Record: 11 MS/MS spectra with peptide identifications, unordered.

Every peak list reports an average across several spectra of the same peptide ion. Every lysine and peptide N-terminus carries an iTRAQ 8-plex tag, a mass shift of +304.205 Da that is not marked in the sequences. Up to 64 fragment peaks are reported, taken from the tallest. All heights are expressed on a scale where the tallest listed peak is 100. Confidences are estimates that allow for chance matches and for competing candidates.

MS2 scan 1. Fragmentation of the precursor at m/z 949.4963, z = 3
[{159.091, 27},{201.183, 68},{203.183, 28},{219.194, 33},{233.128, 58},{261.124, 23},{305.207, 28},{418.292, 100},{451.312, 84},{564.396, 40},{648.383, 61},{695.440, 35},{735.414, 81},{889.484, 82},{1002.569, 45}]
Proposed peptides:
1. LTESPGLIN(+0.98)SSPYEDGWMIK: 0.90
Fragment annotation: 418.29 -> b1 | 451.31 -> y1 | 889.48 -> b6 | 735.41 -> b4 | 648.38 -> b3 | 233.13 -> PY-CO internal | 1002.57 -> b7 | 564.40 -> y2 | 695.44 -> y3 | 305.21 -> whole tag | 159.09 -> imm(W) | 261.12 -> PY internal

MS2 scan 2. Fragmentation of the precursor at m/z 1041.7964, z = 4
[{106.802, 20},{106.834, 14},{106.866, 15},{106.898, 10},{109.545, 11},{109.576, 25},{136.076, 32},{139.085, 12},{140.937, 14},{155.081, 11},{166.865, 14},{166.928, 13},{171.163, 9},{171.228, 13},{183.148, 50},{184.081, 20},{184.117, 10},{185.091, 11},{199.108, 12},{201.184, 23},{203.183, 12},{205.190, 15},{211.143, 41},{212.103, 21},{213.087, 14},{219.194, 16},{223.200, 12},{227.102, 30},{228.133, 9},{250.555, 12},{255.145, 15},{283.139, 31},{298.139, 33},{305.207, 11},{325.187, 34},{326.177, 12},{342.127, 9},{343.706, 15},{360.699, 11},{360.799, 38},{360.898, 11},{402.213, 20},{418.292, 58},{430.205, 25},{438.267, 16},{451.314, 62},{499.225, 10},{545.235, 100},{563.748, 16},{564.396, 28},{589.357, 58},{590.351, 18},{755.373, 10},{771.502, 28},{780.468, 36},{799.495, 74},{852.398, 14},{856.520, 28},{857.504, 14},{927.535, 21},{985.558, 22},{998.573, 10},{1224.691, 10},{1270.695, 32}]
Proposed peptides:
1. IGGGPLGEGLDPLYPGGAFDPLNLAEDPEAFSELK: 0.90
Fragment annotation: 545.24 -> PGGAFD internal | 799.50 -> b6 | 451.31 -> y1 | 418.29 -> b1 | 589.36 -> b4 | 780.47 -> y4 | 325.19 -> PLN internal | 298.14 -> PEA internal | 1270.70 -> b11 | 136.08 -> imm(Y) | 283.14 -> PGGA internal | 564.40 -> y2 | 771.50 -> a6 | 856.52 -> b7 | 430.21 -> PGGAF internal | 985.56 -> b8 | 927.54 -> y5 | 212.10 -> GGP internal | 590.35 -> b4 iso1 | 438.27 -> PLNL internal | 305.21 -> whole tag | 998.57 -> y6 | 1224.69 -> y8 | 342.13 -> EDP internal

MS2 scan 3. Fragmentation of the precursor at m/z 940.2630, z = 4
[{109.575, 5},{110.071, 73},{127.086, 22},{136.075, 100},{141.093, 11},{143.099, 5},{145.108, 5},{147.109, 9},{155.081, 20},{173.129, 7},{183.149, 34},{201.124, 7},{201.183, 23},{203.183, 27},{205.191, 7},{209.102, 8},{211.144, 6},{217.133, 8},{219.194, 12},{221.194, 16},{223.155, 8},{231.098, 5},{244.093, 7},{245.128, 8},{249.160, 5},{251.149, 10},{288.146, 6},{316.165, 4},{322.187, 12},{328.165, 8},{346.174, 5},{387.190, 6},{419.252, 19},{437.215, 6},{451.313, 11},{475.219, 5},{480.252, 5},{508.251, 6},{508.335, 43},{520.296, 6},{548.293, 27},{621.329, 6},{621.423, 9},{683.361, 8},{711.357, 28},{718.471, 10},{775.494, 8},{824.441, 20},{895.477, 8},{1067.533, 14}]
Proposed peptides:
1. NEYLAGDFVSLADLAHLPFTEYLVGPIGK: 0.90
Fragment annotation: 136.08 -> imm(Y) | 110.07 -> imm(H) | 508.34 -> y2 | 183.15 -> LP-CO internal | 711.36 -> b3 | 548.29 -> b2 | 127.09 -> GP-CO internal | 824.44 -> b4 | 155.08 -> GP internal | 419.25 -> b1 | 1067.53 -> b7 | 322.19 -> LAH internal | 451.31 -> y1 | 718.47 -> y4 | 251.15 -> HL internal | 621.42 -> y3 | 223.16 -> HL-CO internal | 775.49 -> y5 | 895.48 -> b5 | 328.17 -> PFT-H2O internal | 217.13 -> PF-CO internal | 245.13 -> PF internal | 209.10 -> AH internal | 683.36 -> a3 | 201.12 -> SL internal | 173.13 -> SL-CO internal | 244.09 -> AGD internal | 437.22 -> DLAH internal | 211.14 -> LP internal | 520.30 -> a2 | 387.19 -> SLAD internal | 231.10 -> TE internal | 475.22 -> PFTE internal | 346.17 -> PFT internal

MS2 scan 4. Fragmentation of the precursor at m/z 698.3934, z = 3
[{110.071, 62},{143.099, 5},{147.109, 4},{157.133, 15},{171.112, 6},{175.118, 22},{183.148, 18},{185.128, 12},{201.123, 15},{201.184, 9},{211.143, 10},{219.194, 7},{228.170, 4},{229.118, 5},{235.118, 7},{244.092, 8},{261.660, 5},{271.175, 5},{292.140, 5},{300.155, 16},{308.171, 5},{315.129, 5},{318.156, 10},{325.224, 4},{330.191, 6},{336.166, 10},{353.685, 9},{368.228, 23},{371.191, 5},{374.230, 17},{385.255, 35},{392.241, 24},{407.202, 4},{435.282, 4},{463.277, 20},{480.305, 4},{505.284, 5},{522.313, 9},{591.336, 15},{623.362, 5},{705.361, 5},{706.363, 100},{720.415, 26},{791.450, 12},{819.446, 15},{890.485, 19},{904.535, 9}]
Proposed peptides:
1. SAQDIALADLAPTHPIR: 0.99
Fragment annotation: 706.36 -> b4 | 110.07 -> imm(H) | 385.26 -> y3 | 720.42 -> y6 | 392.24 -> b1 | 368.23 -> y3-NH3 | 175.12 -> y1 | 463.28 -> b2 | 890.49 -> b6 | 183.15 -> PI-CO internal | 300.16 -> DIA internal | 201.12 -> DI-CO internal | 157.13 -> IA-CO internal | 819.45 -> b5 | 591.34 -> b3 | 791.45 -> y7 | 185.13 -> IA internal | 211.14 -> PI internal | 318.16 -> PTH-H2O internal | 336.17 -> PTH internal | 904.54 -> y8 | 522.31 -> y4 | 244.09 -> QD internal | 235.12 -> HP internal | 271.18 -> y2-NH3 | 623.36 -> y5 | 229.12 -> DI internal | 371.19 -> ALAD internal | 261.66 -> y4 2+ | 315.13 -> AQD internal | 505.28 -> y4-NH3 | 435.28 -> a2 | 407.20 -> APTH internal

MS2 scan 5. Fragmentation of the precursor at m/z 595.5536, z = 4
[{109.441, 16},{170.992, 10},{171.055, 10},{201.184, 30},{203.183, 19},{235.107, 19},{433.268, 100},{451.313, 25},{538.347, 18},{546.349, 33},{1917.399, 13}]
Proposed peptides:
1. QLPGESDQDFADFSSK: 0.90
Fragment annotation: 433.27 -> b1 | 546.35 -> b2 | 451.31 -> y1 | 235.11 -> FS internal | 538.35 -> y2

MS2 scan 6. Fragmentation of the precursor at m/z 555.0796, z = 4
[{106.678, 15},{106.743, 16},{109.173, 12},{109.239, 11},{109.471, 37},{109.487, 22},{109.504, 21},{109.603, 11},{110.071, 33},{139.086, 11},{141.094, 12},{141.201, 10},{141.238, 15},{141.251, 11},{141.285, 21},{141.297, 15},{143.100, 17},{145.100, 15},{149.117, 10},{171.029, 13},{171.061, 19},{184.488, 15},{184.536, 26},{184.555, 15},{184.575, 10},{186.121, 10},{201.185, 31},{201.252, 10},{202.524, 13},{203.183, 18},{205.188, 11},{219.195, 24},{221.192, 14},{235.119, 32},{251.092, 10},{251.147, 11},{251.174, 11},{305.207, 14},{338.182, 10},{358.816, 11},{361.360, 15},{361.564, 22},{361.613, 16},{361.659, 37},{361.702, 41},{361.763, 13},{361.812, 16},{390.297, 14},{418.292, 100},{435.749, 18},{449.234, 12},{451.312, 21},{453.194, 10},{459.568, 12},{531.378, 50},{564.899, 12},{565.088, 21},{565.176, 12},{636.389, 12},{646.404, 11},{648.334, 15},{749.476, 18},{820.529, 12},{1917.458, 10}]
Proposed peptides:
1. IIFTNVGNPHALGQK: 0.90
Fragment annotation: 418.29 -> b1 | 531.38 -> b2 | 110.07 -> imm(H) | 451.31 -> y1 | 749.48 -> y4 | 305.21 -> whole tag | 390.30 -> a1 | 820.53 -> y5 | 636.39 -> y3

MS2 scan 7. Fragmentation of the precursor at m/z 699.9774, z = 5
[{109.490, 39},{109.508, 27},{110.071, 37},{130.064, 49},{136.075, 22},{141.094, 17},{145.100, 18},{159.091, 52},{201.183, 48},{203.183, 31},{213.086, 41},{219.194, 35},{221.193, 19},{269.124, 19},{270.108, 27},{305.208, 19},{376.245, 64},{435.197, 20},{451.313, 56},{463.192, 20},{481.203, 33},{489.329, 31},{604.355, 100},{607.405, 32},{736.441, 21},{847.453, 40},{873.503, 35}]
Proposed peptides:
1. ALDWGPGGGPDLIVDDGGDATLLIHEGVK: 0.90
Fragment annotation: 604.36 -> b3 | 376.25 -> b1 | 451.31 -> y1 | 159.09 -> imm(W) | 213.09 -> PD internal | 847.45 -> b5 | 110.07 -> imm(H) | 873.50 -> y5 | 481.20 -> PGGGPD internal | 607.41 -> y3 | 489.33 -> b2 | 270.11 -> GPD internal | 736.44 -> y4 | 305.21 -> whole tag | 269.12 -> GPGG internal

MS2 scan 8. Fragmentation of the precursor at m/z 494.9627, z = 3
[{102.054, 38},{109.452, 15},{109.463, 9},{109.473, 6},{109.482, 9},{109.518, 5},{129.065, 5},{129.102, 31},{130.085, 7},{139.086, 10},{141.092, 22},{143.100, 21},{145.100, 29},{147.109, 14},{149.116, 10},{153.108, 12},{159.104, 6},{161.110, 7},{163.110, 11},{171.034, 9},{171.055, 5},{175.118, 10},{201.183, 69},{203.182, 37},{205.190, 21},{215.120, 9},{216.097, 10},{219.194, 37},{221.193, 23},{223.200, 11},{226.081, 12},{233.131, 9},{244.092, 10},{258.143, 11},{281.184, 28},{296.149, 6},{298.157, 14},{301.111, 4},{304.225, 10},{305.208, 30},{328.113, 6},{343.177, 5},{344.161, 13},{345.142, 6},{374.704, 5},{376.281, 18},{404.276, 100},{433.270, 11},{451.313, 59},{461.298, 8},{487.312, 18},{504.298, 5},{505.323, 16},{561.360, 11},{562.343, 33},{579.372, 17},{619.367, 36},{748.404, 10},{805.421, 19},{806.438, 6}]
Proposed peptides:
1. VTNEGVQK: 0.99
Fragment annotation: 404.28 -> b1 | 451.31 -> y1 | 102.05 -> imm(E) | 619.37 -> b3 | 562.34 -> y2-NH3 | 305.21 -> whole tag | 805.42 -> b5 | 376.28 -> a1 | 487.31 -> b2-H2O | 579.37 -> y2 | 505.32 -> b2 | 561.36 -> y2-H2O | 748.40 -> b4 | 806.44 -> b5 iso1 | 345.14 -> TNE internal | 301.11 -> NEG internal

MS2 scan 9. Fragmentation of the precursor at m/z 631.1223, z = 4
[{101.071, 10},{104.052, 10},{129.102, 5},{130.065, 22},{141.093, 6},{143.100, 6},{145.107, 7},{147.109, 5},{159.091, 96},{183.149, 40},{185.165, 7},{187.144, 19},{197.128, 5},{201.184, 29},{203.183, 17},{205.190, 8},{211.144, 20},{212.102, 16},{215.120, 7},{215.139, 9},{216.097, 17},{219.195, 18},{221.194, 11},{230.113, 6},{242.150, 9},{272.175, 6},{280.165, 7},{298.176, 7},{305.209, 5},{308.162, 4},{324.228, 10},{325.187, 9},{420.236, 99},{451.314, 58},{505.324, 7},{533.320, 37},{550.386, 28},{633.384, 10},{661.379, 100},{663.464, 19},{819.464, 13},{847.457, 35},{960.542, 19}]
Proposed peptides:
1. DIQWLQTITNMPILVK: 0.99
Fragment annotation: 661.38 -> b3 | 420.24 -> b1 | 159.09 -> imm(W) | 451.31 -> y1 | 183.15 -> PI-CO internal | 533.32 -> b2 | 847.46 -> b4 | 550.39 -> y2 | 211.14 -> PI internal | 663.46 -> y3 | 960.54 -> b5 | 187.14 -> TI-CO internal | 216.10 -> TN internal | 212.10 -> QT-H2O internal | 819.46 -> a4 | 324.23 -> PIL internal | 633.38 -> a3 | 104.05 -> imm(M) | 101.07 -> imm(Q) | 215.14 -> TI internal | 242.15 -> IQ internal | 505.32 -> a2 | 230.11 -> QT internal | 305.21 -> whole tag | 197.13 -> TI-H2O internal

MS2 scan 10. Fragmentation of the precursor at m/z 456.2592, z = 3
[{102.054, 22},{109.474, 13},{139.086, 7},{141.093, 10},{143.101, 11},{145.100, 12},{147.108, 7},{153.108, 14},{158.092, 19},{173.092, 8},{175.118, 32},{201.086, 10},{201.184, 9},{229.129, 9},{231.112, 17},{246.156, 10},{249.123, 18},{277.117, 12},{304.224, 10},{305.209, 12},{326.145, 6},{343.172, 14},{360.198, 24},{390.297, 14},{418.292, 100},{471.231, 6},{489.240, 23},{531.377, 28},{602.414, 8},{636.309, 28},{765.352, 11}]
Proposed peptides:
1. LLAEFENAR: 0.99
Fragment annotation: 418.29 -> b1 | 175.12 -> y1 | 636.31 -> y5 | 531.38 -> b2 | 360.20 -> y3 | 489.24 -> y4 | 102.05 -> imm(E) | 158.09 -> y1-NH3 | 249.12 -> EF-CO internal | 390.30 -> a1 | 343.17 -> y3-NH3 | 305.21 -> whole tag | 277.12 -> EF internal | 765.35 -> y6 | 246.16 -> y2 | 201.09 -> AE internal | 229.13 -> y2-NH3 | 173.09 -> AE-CO internal | 602.41 -> b3 | 471.23 -> y4-H2O

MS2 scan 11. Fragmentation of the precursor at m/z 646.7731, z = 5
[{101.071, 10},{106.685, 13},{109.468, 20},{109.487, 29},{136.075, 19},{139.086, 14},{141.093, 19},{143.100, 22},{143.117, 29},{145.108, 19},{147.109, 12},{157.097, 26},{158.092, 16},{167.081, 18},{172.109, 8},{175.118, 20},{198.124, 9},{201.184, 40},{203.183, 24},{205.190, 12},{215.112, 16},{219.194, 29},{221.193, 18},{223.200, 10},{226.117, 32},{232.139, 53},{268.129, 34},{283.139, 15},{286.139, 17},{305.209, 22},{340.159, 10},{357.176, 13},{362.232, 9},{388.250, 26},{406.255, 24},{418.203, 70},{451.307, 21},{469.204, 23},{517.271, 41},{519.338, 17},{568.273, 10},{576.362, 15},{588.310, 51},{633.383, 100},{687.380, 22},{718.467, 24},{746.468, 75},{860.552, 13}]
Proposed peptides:
1. TLGGILLPSTAQSKPQGGEVVAVGEGR: 0.90
Fragment annotation: 633.38 -> b4 | 746.47 -> b5 | 418.20 -> y4 | 232.14 -> y2 | 588.31 -> y6 | 517.27 -> y5 | 226.12 -> PQ internal | 157.10 -> VG internal | 718.47 -> a5 | 406.26 -> b1 | 469.20 -> PQGGE internal | 305.21 -> whole tag | 687.38 -> y7 | 175.12 -> y1 | 286.14 -> y6-NH3 2+ | 519.34 -> b2 | 158.09 -> y1-NH3 | 215.11 -> y2-NH3 | 283.14 -> PQG internal | 576.36 -> b3 | 357.18 -> PSTA internal | 568.27 -> PQGGEV internal | 340.16 -> PQGG internal | 101.07 -> imm(Q) | 198.12 -> PQ-CO internal

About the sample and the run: Biological source: Arabidopsis thaliana. Acquired with HCD fragmentation.